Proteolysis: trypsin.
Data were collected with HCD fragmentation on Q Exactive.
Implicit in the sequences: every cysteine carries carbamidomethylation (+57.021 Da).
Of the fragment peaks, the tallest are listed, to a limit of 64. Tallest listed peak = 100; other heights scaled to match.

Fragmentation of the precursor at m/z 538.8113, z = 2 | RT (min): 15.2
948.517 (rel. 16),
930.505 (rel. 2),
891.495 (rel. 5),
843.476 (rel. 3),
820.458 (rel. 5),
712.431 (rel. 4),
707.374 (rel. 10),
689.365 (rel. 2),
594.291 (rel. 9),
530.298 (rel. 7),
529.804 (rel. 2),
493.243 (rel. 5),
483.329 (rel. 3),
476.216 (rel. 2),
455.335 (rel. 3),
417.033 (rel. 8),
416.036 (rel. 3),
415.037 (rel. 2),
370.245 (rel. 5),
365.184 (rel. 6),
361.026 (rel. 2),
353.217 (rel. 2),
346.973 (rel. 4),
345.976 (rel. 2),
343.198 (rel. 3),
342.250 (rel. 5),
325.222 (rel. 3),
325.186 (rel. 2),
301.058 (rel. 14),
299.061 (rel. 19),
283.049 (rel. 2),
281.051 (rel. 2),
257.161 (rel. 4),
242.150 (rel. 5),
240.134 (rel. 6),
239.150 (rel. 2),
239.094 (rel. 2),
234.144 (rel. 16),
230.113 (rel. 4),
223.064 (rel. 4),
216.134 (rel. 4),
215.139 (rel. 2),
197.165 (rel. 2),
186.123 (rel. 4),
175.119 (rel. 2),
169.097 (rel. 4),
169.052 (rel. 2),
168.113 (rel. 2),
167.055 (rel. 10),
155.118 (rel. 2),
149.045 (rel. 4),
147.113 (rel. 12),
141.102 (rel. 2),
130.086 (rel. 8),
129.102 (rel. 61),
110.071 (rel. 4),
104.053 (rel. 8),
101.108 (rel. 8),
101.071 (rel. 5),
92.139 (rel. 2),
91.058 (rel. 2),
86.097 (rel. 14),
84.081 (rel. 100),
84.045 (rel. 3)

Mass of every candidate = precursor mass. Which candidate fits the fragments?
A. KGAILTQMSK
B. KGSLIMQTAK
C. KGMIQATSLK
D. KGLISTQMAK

Choose A, KGAILTQMSK. Matched b and y ion counts: 16 for A, 5 for B, 5 for C and 5 for D.

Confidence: near certain
Matched peaks: 147.113 = y1 | 234.144 = y2 | 365.184 = y3 | 493.243 = y4 | 594.291 = y5 | 707.374 = y6 | 820.458 = y7 | 891.495 = y8 | 948.517 = y9 | 186.123 = b2 | 257.161 = b3 | 370.245 = b4 | 483.329 = b5 | 712.431 = b7 | 843.476 = b8 | 930.505 = b9 | 129.102 = y1-H2O | 130.086 = y1-NH3 | 216.134 = y2-H2O | 476.216 = y4-NH3 | 689.365 = y6-H2O | 168.113 = b2-H2O | 169.097 = b2-NH3 | 239.150 = b3-H2O | 240.134 = b3-NH3 | 353.217 = b4-NH3 | 101.108 = a1 | 342.250 = a4 | 455.335 = a5 | 529.804 = p-H2O²⁺ | 530.298 = p-NH3²⁺ | 242.150 = GAI internal | 325.186 = LTQ-H2O internal | 343.198 = LTQ internal | 84.045 = immonium Q-NH3 | 84.081 = immonium K-NH3 | 86.097 = immonium L/I | 101.071 = immonium Q | 104.053 = immonium M